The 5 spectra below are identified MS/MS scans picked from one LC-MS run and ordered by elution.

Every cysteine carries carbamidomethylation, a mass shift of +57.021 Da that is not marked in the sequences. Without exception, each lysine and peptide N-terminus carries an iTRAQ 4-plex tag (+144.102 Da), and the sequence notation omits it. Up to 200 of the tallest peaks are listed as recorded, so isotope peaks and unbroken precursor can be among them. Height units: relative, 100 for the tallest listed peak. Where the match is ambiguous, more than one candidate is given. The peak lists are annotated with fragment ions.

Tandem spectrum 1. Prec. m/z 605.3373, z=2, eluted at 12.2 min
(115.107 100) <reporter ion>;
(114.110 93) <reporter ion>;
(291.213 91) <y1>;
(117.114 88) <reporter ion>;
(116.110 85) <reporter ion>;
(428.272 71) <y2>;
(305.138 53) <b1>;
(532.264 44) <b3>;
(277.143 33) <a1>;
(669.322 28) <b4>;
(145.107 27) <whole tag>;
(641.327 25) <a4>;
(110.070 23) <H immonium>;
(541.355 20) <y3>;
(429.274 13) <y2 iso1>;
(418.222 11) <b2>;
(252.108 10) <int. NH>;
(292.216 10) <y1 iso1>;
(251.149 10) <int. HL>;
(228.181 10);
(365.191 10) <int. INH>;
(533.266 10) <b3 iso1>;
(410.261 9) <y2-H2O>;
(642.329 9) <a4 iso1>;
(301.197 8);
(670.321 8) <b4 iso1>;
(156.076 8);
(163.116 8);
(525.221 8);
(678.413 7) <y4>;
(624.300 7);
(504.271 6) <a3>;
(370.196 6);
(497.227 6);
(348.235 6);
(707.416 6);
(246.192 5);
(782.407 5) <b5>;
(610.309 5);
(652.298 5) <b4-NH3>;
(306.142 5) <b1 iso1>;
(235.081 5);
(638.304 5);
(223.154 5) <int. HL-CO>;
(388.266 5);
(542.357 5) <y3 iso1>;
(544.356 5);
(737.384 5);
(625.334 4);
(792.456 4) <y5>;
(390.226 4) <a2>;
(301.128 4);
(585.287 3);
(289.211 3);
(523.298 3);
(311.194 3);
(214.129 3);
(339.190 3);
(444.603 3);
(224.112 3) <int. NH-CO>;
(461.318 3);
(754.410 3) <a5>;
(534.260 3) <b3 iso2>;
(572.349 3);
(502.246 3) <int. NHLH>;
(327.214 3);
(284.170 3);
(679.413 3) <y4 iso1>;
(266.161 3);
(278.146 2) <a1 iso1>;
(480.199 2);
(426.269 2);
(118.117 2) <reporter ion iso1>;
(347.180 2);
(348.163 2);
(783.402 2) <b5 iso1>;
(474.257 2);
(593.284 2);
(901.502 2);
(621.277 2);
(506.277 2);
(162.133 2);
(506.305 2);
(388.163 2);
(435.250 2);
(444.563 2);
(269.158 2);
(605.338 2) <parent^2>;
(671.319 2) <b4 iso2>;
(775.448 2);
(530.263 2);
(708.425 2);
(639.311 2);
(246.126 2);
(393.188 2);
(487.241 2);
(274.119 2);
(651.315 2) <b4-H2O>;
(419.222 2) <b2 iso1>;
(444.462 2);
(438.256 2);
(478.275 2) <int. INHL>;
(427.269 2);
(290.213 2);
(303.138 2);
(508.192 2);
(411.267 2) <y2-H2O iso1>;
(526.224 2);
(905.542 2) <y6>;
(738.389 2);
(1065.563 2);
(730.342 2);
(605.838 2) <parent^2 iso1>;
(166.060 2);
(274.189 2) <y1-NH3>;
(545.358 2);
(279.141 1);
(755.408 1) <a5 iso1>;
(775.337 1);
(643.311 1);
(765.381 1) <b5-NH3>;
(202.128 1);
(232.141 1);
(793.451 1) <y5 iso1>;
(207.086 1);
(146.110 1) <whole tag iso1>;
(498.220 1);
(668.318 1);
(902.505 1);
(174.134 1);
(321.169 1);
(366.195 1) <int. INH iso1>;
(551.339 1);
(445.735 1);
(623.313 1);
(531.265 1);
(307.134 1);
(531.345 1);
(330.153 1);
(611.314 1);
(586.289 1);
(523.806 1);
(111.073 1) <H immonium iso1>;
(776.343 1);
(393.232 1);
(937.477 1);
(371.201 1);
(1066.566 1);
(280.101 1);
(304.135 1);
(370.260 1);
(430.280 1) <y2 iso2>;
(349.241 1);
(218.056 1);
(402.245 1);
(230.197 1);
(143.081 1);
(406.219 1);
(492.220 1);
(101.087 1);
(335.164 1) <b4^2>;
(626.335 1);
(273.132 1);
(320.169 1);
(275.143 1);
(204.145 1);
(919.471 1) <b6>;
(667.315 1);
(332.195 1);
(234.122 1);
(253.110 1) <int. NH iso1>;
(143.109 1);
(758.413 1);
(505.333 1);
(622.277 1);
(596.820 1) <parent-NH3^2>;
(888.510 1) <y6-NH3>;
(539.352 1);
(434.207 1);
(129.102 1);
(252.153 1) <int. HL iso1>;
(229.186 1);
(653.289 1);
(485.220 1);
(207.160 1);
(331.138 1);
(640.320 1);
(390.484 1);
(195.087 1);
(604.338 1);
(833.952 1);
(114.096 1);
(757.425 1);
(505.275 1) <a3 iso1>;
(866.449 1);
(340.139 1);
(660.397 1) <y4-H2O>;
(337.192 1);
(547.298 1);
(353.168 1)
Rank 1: CINHLHK [99%]
Elemental formula: C47[13C]6H88N16[15N]2O12S | Calculated monoisotopic mass: 1208.6692 Da | Protein's organism: Homo sapiens

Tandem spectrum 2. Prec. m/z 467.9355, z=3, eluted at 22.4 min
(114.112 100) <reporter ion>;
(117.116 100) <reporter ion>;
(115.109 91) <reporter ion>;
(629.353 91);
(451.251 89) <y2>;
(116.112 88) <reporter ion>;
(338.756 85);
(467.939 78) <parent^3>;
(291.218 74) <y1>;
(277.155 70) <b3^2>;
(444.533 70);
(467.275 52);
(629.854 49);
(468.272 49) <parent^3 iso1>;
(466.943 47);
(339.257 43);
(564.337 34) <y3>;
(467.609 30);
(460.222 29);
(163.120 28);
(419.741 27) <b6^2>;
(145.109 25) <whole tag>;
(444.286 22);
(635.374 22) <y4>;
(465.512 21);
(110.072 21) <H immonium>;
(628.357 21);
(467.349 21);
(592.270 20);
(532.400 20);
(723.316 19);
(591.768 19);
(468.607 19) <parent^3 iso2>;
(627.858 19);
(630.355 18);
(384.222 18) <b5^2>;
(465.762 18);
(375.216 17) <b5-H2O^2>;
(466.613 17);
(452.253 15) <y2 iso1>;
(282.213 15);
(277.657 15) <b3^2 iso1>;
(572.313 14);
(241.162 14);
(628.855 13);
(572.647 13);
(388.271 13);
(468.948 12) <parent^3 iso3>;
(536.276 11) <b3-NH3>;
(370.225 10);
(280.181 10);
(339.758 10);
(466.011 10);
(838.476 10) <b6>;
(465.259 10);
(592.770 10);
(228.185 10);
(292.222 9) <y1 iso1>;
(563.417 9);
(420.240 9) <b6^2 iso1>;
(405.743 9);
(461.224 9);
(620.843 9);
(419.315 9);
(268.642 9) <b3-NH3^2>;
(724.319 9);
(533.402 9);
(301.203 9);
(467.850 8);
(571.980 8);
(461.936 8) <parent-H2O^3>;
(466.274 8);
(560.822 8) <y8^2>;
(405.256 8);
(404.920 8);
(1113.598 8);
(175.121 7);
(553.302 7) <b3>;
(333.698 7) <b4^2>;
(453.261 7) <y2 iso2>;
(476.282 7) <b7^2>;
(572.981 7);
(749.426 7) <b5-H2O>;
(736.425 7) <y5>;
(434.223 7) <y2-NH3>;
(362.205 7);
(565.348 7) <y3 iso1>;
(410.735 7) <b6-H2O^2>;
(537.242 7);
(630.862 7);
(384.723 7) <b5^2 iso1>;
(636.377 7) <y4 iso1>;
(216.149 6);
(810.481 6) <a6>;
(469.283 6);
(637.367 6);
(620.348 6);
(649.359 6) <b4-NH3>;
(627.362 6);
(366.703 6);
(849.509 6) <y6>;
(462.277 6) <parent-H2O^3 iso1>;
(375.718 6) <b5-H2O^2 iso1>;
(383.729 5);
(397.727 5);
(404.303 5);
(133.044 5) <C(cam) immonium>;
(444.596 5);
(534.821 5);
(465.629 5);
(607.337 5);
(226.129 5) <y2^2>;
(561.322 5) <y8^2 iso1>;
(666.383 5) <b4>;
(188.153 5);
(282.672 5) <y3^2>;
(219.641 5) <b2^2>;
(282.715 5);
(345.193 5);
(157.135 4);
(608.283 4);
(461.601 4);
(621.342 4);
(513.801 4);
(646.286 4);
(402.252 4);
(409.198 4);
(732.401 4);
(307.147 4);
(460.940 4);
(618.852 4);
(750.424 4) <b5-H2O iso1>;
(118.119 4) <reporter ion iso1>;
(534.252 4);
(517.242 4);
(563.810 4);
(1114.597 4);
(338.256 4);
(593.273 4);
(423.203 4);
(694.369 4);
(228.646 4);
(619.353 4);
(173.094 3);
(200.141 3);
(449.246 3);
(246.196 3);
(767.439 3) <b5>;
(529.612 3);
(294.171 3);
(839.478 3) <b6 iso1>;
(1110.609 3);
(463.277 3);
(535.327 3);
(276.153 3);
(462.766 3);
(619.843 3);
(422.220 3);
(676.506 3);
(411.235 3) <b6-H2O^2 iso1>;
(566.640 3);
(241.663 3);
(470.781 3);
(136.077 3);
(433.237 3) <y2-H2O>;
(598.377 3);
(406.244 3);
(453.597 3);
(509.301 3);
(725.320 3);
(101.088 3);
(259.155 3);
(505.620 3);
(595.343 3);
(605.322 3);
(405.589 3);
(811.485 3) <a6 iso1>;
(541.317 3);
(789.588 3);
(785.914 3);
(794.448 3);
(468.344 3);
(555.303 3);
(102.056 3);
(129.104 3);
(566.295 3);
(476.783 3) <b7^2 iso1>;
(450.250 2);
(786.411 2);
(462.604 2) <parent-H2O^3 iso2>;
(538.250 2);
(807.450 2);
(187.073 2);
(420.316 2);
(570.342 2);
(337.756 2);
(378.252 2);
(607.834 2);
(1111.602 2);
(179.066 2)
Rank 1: HRDLTALCK [99%]
Elemental formula: C54[13C]6H104N18[15N]2O16S | Calculated monoisotopic mass: 1400.7802 Da | Protein's organism: Homo sapiens

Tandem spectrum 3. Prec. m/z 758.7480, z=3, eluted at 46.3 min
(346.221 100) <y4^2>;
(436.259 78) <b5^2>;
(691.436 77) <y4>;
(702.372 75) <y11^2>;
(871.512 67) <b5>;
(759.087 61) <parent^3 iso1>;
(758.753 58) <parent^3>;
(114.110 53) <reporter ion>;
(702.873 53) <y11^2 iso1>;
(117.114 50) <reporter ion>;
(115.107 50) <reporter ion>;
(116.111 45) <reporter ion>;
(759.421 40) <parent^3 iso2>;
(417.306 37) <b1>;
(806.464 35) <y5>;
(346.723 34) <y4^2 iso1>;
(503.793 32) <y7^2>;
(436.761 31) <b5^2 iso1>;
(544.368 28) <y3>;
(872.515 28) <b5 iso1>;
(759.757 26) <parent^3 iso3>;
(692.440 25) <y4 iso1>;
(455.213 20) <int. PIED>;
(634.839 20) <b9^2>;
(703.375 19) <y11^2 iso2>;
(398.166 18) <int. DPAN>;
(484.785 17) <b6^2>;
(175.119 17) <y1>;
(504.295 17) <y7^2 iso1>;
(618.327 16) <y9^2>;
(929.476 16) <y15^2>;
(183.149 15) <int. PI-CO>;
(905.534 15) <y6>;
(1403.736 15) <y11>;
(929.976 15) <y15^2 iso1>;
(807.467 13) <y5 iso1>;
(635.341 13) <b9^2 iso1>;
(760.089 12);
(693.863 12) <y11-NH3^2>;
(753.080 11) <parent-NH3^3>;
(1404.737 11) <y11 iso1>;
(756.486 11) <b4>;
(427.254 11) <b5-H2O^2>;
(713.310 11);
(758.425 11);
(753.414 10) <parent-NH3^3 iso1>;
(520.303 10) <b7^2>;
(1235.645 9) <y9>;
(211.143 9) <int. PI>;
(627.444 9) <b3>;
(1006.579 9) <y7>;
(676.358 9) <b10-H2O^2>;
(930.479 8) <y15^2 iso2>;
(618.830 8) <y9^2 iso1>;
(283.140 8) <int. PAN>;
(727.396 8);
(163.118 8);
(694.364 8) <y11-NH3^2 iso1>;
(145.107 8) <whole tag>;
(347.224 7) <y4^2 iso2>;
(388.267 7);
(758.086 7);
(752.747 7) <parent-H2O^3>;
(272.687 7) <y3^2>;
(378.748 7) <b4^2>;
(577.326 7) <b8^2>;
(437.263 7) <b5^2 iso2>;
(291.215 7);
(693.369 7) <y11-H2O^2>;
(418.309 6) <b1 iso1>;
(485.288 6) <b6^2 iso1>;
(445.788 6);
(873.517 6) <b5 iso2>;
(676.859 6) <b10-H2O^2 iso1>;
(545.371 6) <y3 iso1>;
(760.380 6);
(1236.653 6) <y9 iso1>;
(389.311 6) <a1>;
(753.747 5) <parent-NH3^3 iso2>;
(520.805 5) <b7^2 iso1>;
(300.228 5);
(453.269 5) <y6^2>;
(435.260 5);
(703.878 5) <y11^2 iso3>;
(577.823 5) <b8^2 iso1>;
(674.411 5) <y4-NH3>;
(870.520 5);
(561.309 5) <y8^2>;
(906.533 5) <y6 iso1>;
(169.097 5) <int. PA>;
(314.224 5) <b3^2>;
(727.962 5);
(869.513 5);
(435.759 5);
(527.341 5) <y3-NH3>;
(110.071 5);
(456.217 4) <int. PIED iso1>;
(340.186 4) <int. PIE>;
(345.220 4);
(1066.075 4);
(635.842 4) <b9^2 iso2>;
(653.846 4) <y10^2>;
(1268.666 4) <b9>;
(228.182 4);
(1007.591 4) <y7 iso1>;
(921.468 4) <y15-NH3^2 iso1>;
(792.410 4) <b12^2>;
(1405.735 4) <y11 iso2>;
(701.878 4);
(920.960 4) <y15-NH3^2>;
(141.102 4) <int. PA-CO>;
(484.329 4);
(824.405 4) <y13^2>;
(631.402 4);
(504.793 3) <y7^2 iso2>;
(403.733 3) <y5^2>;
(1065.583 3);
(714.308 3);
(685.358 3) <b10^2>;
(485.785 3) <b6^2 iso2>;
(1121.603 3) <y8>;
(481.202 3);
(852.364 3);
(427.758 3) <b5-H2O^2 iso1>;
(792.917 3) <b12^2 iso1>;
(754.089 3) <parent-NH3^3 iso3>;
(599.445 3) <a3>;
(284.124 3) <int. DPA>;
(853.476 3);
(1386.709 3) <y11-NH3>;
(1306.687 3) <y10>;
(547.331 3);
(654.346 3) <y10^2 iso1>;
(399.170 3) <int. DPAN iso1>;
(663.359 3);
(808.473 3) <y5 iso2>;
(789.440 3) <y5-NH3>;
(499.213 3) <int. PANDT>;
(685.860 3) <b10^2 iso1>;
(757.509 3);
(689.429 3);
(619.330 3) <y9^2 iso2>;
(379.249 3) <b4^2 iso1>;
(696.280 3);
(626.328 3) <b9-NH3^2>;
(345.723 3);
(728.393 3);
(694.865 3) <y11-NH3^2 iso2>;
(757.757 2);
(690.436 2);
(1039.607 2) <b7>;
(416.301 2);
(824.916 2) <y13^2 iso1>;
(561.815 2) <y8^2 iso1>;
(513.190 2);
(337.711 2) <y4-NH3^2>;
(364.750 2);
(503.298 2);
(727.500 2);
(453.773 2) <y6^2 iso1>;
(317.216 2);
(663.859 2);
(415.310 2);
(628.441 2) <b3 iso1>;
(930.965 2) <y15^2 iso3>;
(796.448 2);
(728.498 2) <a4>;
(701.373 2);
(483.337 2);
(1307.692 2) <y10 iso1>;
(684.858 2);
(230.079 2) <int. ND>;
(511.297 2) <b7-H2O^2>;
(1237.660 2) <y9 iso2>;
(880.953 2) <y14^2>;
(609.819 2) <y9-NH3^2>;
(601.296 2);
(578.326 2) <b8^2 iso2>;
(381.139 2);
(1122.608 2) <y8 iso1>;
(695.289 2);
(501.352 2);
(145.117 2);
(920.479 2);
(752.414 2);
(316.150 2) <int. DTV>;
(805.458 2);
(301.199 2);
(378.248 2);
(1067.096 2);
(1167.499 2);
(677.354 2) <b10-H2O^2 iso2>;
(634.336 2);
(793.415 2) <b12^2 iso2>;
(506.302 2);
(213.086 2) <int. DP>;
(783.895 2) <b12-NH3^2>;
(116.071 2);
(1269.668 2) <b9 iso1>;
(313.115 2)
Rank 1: KPIEDPANDTVDFPKR [99%]
Elemental formula: C93[13C]9H164N25[15N]3O30 | Calculated monoisotopic mass: 2273.2381 Da | Protein's organism: Homo sapiens

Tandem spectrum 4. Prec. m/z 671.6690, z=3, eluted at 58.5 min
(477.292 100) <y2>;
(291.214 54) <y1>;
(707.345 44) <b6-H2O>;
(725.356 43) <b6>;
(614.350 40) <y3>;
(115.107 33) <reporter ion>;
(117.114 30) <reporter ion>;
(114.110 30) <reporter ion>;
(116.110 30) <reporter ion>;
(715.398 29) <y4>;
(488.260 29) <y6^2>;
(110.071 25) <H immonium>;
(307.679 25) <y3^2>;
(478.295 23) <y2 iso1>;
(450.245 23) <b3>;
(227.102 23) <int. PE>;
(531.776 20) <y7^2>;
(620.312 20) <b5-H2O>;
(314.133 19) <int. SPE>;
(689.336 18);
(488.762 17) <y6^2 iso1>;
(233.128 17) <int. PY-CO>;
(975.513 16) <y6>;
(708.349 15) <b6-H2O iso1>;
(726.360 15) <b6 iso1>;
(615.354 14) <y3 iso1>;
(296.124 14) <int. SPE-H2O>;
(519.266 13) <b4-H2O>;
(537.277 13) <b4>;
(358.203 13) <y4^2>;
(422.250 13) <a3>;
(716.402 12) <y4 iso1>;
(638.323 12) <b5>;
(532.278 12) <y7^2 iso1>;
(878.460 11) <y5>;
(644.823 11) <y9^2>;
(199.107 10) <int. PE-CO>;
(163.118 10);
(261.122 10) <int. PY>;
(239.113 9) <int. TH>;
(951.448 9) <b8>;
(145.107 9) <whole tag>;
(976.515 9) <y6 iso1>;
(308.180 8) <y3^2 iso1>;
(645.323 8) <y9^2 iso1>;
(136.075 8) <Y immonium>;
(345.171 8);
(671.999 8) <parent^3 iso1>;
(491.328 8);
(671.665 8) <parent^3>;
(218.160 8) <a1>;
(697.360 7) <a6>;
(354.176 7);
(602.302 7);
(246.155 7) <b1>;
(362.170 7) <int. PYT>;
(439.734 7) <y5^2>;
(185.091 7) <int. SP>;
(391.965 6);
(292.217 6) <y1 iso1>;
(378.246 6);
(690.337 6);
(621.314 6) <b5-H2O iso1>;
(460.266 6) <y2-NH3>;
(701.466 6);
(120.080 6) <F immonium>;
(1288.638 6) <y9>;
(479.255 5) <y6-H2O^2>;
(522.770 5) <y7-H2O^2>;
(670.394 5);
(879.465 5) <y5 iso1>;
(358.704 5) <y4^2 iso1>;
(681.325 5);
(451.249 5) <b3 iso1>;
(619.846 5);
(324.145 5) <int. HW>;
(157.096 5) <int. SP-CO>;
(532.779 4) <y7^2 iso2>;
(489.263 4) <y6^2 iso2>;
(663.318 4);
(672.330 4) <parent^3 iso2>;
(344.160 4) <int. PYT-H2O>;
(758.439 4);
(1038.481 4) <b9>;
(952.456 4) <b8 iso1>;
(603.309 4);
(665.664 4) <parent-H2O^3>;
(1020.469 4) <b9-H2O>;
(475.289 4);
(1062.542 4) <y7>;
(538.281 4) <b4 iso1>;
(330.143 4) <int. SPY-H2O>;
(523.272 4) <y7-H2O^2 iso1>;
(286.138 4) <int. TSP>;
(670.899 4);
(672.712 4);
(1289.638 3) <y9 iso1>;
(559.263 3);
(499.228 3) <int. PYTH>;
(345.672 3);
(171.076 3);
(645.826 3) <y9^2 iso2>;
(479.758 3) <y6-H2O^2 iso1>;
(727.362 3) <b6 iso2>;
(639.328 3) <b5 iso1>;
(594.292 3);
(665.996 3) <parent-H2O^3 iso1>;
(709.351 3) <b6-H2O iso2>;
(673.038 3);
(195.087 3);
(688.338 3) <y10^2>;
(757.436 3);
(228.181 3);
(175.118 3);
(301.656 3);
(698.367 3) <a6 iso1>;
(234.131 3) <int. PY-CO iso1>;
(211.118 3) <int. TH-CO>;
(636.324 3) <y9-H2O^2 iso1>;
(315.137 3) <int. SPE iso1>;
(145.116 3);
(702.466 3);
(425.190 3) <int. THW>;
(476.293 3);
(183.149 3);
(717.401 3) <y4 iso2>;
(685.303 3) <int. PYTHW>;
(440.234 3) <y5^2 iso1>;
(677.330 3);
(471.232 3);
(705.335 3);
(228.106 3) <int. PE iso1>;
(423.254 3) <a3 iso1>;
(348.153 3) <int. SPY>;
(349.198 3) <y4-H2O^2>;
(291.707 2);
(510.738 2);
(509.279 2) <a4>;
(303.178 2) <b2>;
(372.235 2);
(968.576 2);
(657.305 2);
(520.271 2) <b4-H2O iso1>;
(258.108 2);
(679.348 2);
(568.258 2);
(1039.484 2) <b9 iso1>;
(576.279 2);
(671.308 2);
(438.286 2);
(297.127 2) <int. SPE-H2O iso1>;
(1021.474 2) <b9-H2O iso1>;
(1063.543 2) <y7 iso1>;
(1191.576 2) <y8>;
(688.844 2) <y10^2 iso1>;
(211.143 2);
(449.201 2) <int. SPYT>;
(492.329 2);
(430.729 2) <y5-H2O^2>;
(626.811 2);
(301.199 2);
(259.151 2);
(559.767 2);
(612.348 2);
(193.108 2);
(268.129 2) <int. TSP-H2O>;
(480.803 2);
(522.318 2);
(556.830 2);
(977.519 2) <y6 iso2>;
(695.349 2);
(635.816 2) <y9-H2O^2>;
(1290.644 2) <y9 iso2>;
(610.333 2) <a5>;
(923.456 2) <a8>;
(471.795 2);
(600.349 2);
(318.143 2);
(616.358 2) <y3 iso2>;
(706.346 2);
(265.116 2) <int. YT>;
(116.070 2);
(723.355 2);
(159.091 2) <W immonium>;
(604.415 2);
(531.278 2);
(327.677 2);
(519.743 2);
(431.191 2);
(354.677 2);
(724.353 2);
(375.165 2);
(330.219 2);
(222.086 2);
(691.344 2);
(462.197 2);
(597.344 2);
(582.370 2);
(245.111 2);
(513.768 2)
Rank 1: TGFSTSPESPYTHWK [99%]
Elemental formula: C87[13C]6H133N21[15N]2O27 | Calculated monoisotopic mass: 2011.9883 Da | Protein's organism: Homo sapiens

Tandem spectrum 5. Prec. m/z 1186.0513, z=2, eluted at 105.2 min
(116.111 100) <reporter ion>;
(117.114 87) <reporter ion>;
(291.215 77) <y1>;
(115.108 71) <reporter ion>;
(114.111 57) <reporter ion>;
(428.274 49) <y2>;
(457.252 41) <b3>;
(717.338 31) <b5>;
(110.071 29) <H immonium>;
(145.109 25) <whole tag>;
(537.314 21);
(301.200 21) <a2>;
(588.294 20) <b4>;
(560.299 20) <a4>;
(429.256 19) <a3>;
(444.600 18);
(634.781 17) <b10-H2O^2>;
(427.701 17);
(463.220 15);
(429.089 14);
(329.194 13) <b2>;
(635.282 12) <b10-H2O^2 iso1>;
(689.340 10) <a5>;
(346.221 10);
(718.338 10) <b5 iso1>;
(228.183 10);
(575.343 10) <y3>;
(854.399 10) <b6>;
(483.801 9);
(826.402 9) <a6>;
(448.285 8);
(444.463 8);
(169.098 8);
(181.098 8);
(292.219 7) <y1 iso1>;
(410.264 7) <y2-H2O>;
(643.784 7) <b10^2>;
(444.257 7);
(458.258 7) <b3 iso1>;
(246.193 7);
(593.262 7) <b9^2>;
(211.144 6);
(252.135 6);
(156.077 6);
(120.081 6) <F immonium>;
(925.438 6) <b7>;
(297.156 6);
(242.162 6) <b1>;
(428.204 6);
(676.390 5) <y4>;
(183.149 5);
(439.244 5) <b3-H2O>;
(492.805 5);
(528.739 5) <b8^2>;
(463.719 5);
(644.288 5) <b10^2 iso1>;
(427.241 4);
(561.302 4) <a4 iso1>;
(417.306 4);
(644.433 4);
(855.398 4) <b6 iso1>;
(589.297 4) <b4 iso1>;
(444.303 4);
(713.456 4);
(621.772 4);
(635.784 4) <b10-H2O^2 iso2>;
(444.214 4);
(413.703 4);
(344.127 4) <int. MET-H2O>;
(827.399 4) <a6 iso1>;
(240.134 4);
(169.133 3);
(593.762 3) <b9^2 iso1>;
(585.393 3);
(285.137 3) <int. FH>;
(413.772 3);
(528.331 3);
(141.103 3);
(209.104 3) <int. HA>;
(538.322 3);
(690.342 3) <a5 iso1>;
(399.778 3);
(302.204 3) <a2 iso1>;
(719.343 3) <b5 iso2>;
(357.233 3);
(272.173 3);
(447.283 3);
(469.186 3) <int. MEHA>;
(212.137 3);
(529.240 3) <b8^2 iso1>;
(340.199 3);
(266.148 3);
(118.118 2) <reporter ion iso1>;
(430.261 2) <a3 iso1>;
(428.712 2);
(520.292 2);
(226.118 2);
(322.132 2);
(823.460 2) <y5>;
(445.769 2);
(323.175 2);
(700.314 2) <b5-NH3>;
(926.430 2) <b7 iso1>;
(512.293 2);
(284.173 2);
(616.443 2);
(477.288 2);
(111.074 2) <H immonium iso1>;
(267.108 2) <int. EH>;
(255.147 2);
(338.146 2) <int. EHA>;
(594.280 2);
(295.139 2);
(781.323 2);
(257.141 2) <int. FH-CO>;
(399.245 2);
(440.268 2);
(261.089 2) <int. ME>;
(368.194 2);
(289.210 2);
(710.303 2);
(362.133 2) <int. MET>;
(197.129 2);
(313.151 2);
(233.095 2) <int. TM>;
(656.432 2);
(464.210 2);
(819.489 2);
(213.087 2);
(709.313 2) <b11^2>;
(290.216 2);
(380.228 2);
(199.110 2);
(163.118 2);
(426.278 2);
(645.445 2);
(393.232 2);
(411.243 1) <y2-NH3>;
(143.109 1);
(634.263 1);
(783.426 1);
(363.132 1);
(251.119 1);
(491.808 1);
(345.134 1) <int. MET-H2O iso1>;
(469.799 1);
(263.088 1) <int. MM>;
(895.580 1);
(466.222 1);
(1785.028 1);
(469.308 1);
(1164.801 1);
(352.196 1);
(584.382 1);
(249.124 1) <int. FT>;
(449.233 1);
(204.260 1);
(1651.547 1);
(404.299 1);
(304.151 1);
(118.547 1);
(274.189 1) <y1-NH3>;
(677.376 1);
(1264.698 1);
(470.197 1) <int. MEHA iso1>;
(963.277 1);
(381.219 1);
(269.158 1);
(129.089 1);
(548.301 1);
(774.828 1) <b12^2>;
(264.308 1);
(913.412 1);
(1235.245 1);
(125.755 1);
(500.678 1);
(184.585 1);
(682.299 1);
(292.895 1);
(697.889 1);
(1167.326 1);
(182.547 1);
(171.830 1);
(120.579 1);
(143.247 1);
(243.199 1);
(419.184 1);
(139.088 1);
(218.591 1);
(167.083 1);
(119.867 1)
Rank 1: PSQMEHAMETMMFTFHK [99%]
Elemental formula: C98[13C]6H159N25[15N]2O28S4 | Calculated monoisotopic mass: 2370.0873 Da | Protein's organism: Homo sapiens

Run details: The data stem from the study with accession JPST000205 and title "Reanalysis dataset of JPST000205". organism=Homo sapiens. The peptides come from proteins digested with trypsin. MS/MS acquired on LTQ Orbitrap Velos.